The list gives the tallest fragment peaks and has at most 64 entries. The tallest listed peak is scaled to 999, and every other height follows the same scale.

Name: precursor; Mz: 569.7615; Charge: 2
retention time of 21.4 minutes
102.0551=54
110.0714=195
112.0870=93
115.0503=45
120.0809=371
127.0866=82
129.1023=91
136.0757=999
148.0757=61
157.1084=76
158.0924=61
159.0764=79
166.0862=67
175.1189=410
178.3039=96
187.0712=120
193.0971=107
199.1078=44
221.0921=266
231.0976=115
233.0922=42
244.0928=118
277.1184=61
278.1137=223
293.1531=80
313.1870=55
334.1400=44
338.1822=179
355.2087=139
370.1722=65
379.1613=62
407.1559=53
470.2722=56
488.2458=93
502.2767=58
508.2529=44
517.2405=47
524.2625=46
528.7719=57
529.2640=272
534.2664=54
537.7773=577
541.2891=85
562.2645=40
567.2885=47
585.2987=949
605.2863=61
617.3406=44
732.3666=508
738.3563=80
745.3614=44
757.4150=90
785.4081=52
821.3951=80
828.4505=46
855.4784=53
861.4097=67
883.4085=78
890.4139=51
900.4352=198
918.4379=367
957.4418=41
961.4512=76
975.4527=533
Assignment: YGGEFPTRPD 0.99
Mods: none
Elemental formula: C51H71N13O17
Monoisotopic mass: 1137.5091 Da
Precursor error: -0.6 ppm
Intensity explained: 62%
Bonds covered: 7 of 9
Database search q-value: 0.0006
Measured neutral mass: 1137.508 Da
Peptide ends: one end was not made by the enzyme
Stretches of unproven order: T7-R8, P9-D10
Peak identities:
mz,ion
102.0551,Imm-E
112.0870,Imm-R-NH3
115.0503,int(GG)
120.0809,Imm-F
136.0757,Imm-Y
159.0764,int(GE-CO)
187.0712,int(GE)
193.0971,a2
199.1078,int(PT)
221.0921,b2
231.0976,y2
244.0928,int(GGE)
277.1184,int(EF)
278.1137,b3
293.1531,y5²⁺
334.1400,int(GEF)
355.2087,int(PTR)
370.1722,y3-NH3
379.1613,a4
407.1559,b4
488.2458,y4
502.2767,int(FPTR)
567.2885,y5-H2O
585.2987,y5
732.3666,y6
861.4097,y7
890.4139,b8-H2O
918.4379,y8
957.4418,y9-H2O
975.4527,y9

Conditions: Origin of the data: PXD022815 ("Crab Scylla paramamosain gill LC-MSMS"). Taxon: Scylla paramamosain. Protease used: trypsin. Fragment spectra were generated by HCD and measured on Orbitrap Fusion Lumos.